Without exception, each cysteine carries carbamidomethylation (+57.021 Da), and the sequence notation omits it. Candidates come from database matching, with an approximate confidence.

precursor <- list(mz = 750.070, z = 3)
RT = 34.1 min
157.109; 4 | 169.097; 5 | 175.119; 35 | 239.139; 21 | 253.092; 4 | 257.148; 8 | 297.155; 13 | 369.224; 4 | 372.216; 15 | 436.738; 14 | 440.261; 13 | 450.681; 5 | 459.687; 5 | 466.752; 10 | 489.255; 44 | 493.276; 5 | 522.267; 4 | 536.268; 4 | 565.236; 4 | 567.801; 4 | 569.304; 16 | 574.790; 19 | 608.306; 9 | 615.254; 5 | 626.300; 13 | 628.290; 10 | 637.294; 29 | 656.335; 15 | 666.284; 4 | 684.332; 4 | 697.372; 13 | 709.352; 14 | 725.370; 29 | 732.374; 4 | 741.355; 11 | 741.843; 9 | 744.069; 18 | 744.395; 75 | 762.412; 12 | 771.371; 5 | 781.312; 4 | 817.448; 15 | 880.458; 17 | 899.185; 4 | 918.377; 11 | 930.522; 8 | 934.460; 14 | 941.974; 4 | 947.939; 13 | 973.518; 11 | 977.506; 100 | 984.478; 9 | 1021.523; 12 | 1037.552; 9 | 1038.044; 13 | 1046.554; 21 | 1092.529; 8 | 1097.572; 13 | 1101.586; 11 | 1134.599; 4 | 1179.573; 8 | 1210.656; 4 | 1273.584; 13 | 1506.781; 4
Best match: RSGGGGPGVPAQILEENQGLRR (very likely)
Mods: none
Chemical formula: C93H158N34O31
Monoisotopic mass: 2247.1832 Da
Bonds covered: 8 of 21
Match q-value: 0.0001
Protein match: Cell wall synthesis protein Wag31 (FRAAL2205, Q0RNN2)
Position in protein: 57-78
Fragment annotation:
| m/z | ion |
|---|---|
| 744.395 | p-NH3^3 |
| 175.119 | y1 |
| 725.370 | b9 |
| 1046.554 | y21^2 |
| 744.069 | p-H2O^3 |
| 372.216 | y6^2 |
| 436.738 | y7^2 |
| 626.300 | b8 |
| 297.155 | internal-PAQ |
| 1097.572 | y9-NH3 |
| 1038.044 | y21-NH3^2 |
| 697.372 | a9 |
| 762.412 | y13^2 |
| 1021.523 | b12 |
| 1037.552 | b21^2 |
| 984.478 | y8-NH3 |
| 1506.781 | y13-NH3 |
| 567.801 | b13^2 |
| 157.109 | y1-H2O |
| 1134.599 | b13 |
| 1210.656 | y10-NH3 |

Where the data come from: Taxonomy: Frankia alni ACN14a. Sample conditions: strain: ACN14a. Digested with trypsin. Recorded on Q Exactive.